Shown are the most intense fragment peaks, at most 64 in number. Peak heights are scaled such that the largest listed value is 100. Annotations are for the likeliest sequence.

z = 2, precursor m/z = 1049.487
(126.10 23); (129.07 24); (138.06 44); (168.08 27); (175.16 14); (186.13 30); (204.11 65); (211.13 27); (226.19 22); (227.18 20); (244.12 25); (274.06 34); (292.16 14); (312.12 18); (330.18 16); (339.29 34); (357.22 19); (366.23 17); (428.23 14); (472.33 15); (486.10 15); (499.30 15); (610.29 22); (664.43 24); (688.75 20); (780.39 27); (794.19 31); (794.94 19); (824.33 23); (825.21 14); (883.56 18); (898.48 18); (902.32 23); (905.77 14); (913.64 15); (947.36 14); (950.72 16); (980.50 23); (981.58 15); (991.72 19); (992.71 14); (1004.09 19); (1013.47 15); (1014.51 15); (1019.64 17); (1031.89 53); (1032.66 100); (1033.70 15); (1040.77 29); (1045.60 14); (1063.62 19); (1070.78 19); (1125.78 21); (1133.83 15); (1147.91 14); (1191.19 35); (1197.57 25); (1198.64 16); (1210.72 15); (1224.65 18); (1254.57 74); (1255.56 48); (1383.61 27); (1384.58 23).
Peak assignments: 175.16: y1; 226.19: b2-H2O; 244.12: b2; 339.29: b3-H2O; 357.22: b3; 428.23: b4; 499.30: b5; 610.29: y5; 780.39: y7; 980.50: y9; 981.58: y9 M+1; 1040.77: precursor-H2O²⁺; 1197.57: y11; 1198.64: y11 M+1; 1254.57: y12; 1255.56: y12 M+1; 1383.61: y13; 1384.58: y13 M+1
Sequence: DKLAACLEGNCAEGLGTNYR
Posterior probability: 99%
Other contenders: none
Modified residues: none | Monoisotopic mass: 2096.9619 Da | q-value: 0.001 | Species: Homo sapiens

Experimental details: Organism of origin: Homo sapiens. The sample: material: cerebrospinal fluid. Proteolysis: trypsin. Note that the data were acquired on Orbitrap Fusion Lumos with HCD fragmentation. Expect fragment mass errors of up to 0.5 m/z.